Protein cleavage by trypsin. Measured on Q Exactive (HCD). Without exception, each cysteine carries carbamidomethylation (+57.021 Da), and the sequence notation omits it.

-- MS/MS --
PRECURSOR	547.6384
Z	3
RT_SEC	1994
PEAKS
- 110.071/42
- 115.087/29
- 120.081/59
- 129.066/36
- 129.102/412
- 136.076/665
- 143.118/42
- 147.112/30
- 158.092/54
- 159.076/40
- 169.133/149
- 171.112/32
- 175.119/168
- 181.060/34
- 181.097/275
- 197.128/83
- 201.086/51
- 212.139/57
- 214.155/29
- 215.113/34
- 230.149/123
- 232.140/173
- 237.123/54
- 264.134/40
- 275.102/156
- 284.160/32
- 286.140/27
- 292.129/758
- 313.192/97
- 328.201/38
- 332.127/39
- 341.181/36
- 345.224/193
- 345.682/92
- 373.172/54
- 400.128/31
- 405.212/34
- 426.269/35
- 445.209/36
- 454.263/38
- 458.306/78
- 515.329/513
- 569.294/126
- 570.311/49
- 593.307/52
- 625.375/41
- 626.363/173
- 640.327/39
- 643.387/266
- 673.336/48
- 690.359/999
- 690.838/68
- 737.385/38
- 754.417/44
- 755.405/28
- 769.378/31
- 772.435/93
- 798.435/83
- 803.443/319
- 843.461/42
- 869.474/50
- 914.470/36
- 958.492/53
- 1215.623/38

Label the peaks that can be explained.
  175.119 y1
  232.140 y2
  345.224 y3
  458.306 y4
  515.329 y5
  643.387 y6
  772.435 y7
  843.461 y8
  958.492 y9
  1215.623 y12
  230.149 b2
  426.269 b4
  798.435 b8
  869.474 b9
  158.092 y1-17
  215.113 y2-17
  328.201 y3-17
  626.363 y6-17
  754.417 y7-18
  755.405 y7-17
  212.139 b2-18
  640.327 b13-17^2+
  284.160 int PVS
  286.140 int GLD
  341.181 int PVSG
  373.172 int SGLD
  454.263 int PVSGL
  569.294 int PVSGLD

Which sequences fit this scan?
{"TKPVSGLDAEQGLLGR": "firm"}